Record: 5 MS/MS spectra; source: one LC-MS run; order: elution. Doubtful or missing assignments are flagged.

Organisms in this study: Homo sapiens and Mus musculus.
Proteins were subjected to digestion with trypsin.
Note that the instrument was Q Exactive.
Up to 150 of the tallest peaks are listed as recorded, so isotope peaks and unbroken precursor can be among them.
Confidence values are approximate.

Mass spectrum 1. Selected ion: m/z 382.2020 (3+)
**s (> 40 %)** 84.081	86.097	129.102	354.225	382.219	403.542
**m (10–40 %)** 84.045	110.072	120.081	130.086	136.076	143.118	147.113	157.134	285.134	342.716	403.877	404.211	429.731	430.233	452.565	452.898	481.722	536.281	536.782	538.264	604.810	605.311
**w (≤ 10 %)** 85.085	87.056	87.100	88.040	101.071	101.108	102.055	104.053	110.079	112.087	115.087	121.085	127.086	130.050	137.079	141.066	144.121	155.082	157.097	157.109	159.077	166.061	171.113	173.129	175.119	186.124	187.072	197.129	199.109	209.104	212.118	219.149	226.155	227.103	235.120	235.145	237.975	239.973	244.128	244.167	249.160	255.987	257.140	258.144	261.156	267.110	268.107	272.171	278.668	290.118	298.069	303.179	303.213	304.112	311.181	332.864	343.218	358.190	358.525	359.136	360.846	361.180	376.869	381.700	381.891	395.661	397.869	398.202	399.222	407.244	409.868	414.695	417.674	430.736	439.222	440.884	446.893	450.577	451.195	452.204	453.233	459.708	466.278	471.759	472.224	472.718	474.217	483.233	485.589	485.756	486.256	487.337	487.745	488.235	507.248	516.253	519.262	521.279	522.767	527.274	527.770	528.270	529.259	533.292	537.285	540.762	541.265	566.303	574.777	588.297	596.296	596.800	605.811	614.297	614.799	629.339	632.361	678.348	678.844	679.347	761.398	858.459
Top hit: VGEPEVKEEK selected as M+1
Reliability: good
Assigned peaks:
84.081 → K-NH3 immonium
129.102 → a2
429.731 → y7++
84.045 → E-H2O immonium
130.086 → y1-NH3
147.113 → y1
430.233 → y7++ isotope
102.055 → E immonium
858.459 → y7
533.292 → y4
632.361 → y5
85.085 → K-NH3 immonium isotope
430.736 → y7++ 2nd isotope
157.097 → b2
258.144 → y2-H2O
761.398 → y6
101.108 → K immonium
522.767 → y9++

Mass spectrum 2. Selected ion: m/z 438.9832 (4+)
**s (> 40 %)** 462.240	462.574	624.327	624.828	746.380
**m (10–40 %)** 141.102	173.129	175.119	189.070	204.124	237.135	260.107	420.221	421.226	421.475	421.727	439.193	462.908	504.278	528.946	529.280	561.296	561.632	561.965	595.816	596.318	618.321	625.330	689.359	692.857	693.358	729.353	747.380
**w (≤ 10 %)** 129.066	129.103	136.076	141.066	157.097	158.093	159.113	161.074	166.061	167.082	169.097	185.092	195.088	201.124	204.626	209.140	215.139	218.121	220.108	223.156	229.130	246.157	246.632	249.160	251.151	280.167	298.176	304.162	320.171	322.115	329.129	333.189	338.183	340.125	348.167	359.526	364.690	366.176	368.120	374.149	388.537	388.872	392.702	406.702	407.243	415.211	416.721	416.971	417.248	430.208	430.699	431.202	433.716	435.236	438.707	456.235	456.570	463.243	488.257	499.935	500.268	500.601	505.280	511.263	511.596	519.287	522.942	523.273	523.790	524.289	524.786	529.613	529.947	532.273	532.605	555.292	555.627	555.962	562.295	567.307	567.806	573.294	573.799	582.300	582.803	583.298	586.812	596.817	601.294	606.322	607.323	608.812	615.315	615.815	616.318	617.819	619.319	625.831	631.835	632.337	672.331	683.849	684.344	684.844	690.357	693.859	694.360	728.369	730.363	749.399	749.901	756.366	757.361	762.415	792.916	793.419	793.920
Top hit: APSIHGGSGGR[+14.0157]GVSVSSAR
Reliability: good
Assigned peaks:
624.327 → y14++
462.240 → y15+++
624.828 → y14++ isotope
462.574 → y15+++ isotope
692.857 → y15++
421.226 → y18++++
528.946 → y17+++
421.475 → y18++++ isotope
561.296 → y18+++
693.358 → y15++ isotope
529.280 → y17+++ isotope
595.816 → y13++
561.632 → y18+++ isotope
462.908 → y15+++ 2nd isotope
420.221 → y4
625.330 → y14++ 2nd isotope
175.119 → y1
141.102 → a2
421.727 → y18++++ 2nd isotope
596.318 → y13++ isotope
173.129 → int. SI-CO
561.965 → y18+++ 2nd isotope
185.092 → int. PS
567.307 → y12++
499.935 → y16+++
523.790 → y11++
338.183 → int. SIH
529.613 → y17+++ 2nd isotope
684.344 → y15-NH3++
693.859 → y15++ 2nd isotope
333.189 → y3
567.806 → y12++ isotope
167.082 → int. PS-H2O
320.171 → int. SIH-H2O
615.815 → y14-NH3++
169.097 → b2
524.289 → y11++ isotope
500.268 → y16+++ isotope
792.916 → y17++
793.419 → y17++ isotope
157.097 → int. GV
596.817 → y13++ 2nd isotope
749.399 → y16++
606.322 → y6
762.415 → y8
615.315 → y14-H2O++
158.093 → y1-NH3
280.167 → int. PSI-H2O
684.844 → y15-NH3++ isotope
435.236 → int. PSIH
195.088 → int. HG
463.243 → y15+++ 3rd isotope
625.831 → y14++ 3rd isotope
616.318 → y14-NH3++ isotope
251.151 → int. IH
608.812 → b14-H2O++
519.287 → y5
298.176 → int. PSI
201.124 → int. SI
246.157 → y2
749.901 → y16++ isotope
229.130 → y2-NH3
500.601 → y16+++ 2nd isotope
129.103 → int. GV-CO
562.295 → y18+++ 3rd isotope
223.156 → int. IH-CO
694.360 → y15++ 3rd isotope
617.819 → b14++
529.947 → y17+++ 3rd isotope
607.323 → y6 isotope
683.849 → y15-H2O++
524.786 → y11++ 2nd isotope
488.257 → b5-H2O
586.812 → y13-H2O++
793.920 → y17++ 2nd isotope

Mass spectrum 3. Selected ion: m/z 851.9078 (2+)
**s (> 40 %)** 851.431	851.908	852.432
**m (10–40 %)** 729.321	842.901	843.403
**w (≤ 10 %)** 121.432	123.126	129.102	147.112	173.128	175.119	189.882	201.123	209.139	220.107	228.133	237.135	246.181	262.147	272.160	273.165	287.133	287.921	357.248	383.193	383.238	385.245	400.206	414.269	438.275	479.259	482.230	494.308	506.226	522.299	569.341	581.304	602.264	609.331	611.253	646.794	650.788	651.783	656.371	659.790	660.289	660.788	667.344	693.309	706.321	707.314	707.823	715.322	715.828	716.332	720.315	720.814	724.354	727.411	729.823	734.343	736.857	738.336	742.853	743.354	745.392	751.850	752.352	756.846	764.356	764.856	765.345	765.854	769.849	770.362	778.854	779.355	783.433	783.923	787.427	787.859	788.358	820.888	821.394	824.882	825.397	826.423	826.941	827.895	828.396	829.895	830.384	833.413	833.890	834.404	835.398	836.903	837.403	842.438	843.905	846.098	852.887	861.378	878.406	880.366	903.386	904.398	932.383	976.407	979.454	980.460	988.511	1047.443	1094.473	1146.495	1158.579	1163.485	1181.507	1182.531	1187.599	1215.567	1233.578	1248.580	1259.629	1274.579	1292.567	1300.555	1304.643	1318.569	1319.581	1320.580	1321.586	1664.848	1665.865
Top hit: unknown

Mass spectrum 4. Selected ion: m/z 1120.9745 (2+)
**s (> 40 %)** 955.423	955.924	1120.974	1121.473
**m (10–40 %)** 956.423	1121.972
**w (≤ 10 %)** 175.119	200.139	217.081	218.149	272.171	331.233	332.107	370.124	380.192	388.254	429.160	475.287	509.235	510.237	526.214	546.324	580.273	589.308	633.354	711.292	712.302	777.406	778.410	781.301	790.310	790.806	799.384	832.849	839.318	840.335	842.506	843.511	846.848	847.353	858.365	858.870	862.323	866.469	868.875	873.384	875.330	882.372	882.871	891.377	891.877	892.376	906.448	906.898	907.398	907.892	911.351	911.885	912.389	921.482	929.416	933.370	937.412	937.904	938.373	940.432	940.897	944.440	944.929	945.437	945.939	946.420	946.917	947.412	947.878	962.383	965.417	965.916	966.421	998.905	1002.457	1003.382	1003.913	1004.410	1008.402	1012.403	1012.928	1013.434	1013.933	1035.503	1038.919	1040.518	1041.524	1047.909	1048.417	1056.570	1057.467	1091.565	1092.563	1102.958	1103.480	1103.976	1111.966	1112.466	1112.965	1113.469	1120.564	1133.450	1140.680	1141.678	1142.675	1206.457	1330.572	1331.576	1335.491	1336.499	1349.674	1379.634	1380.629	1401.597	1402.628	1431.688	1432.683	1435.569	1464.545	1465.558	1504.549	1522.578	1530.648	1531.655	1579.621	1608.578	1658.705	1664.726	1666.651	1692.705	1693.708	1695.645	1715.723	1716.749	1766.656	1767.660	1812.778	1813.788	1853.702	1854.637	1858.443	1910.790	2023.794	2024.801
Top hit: SEDPPGQEAGSEEEGSSASGLAK with a sodium ion in place of a proton (+21.982 Da) (unlocalised)
Reliability: good
Assigned peaks:
955.423 → y20++
955.924 → y20++ isotope
1120.974 → parent++
1121.473 → parent++ isotope
956.423 → y20++ 2nd isotope
1121.972 → parent++ 2nd isotope
946.420 → y20-H2O++
946.917 → y20-H2O++ isotope
1112.466 → parent-H2O++ isotope
1012.928 → y21++
1013.434 → y21++ isotope
218.149 → y2
1111.966 → parent-H2O++
906.898 → y19++
475.287 → y5
388.254 → y4
332.107 → b3
907.398 → y19++ isotope
947.412 → y20-H2O++ 2nd isotope
1812.778 → y19
777.406 → y9
1813.788 → y19 isotope
429.160 → b4
633.354 → y7
711.292 → b7
1530.648 → y16
1715.723 → y18
380.192 → int. PPGQ
1112.965 → parent-H2O++ 2nd isotope
862.323 → b8
858.365 → y18++
1379.634 → y15
546.324 → y6
1004.410 → y21-NH3++
858.870 → y18++ isotope
331.233 → y3
1206.457 → b12
1335.491 → b13
2023.794 → b21
906.448 → y10
2024.801 → b21 isotope
1464.545 → b14
1013.933 → y21++ 2nd isotope
1380.629 → y15 isotope
1767.660 → b18 isotope
1853.702 → b19
217.081 → b2
1336.499 → b13 isotope
778.410 → y9 isotope
1113.469 → parent-H2O++ 3rd isotope
1658.705 → y17
1531.655 → y16 isotope
907.892 → y19++ 2nd isotope
526.214 → b5
1766.656 → b18
1608.578 → b16
200.139 → y2-H2O
1465.558 → b14 isotope

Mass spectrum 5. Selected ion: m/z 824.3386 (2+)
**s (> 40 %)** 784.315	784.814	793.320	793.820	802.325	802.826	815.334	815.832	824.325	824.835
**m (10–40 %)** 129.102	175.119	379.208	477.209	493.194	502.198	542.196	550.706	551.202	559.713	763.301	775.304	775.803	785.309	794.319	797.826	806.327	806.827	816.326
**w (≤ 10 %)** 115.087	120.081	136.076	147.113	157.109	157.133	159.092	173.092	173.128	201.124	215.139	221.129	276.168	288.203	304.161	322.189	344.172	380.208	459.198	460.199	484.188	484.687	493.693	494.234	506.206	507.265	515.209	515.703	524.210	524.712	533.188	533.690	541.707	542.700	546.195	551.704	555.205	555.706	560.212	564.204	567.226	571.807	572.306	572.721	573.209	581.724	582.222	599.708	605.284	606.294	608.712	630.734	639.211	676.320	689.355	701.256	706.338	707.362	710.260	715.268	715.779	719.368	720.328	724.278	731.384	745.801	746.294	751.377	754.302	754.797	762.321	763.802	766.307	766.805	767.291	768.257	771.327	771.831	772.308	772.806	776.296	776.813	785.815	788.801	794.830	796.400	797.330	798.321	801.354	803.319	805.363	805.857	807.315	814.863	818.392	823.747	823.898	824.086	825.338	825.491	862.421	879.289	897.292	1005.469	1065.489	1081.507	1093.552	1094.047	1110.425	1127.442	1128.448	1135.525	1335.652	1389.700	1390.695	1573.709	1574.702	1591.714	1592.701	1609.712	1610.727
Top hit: IAWDDEETRDGFR and a calcium ion in place of two protons (+37.947 Da), position not fixed by the fragments
Reliability: tentative
Assigned peaks:
815.334 → parent-H2O++
815.832 → parent-H2O++ isotope
379.208 → y3
175.119 → y1
477.209 → y4-NH3
639.211 → b5
494.234 → y4
157.109 → y1-H2O
768.257 → b6
159.092 → W immonium
897.292 → b7
862.421 → y7-H2O
751.377 → y6
120.081 → F immonium
380.208 → y3 isotope
630.734 → y10-NH3++
322.189 → y2
879.289 → b7-H2O
157.133 → a2